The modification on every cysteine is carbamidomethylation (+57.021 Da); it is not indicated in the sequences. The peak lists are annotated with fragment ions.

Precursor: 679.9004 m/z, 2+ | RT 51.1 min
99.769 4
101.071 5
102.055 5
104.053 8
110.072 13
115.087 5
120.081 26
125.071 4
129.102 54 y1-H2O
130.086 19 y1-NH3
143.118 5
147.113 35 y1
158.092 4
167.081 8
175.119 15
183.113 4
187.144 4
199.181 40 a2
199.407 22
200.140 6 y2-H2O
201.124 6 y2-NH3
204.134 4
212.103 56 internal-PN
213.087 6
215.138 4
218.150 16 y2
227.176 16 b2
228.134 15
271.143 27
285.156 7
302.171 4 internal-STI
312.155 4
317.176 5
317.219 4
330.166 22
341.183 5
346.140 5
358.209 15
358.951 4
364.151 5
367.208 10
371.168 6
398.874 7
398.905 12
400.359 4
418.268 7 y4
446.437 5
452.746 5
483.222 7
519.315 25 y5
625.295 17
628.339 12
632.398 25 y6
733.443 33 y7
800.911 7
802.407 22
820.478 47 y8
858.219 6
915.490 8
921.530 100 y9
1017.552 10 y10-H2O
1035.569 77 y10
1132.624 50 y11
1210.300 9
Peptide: LLPNTSTITSLAK
Match confidence: 0.99
Mods: none | Chemical formula: C60H107N15O20 | Monoisotopic mass: 1357.7817 Da | Backbone bonds with an ion: 10 of 12 | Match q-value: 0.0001 | Protein: Sorting nexin, putative (A0A3Q0KSM7) | Location: 437-449 | Species: Schistosoma mansoni | Measured neutral mass: 1357.786 Da
Probably mixed in: LTDILPSPYPNK/2 at m/z 679.37, with b2 215.138, b3 330.166, y3 358.209, y7 802.407, y8 915.490

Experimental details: The specimen is from Schistosoma mansoni. Experimental condition: material: esophageal fragment; time: adult, 45 days after mouse infection. Enzyme: trypsin.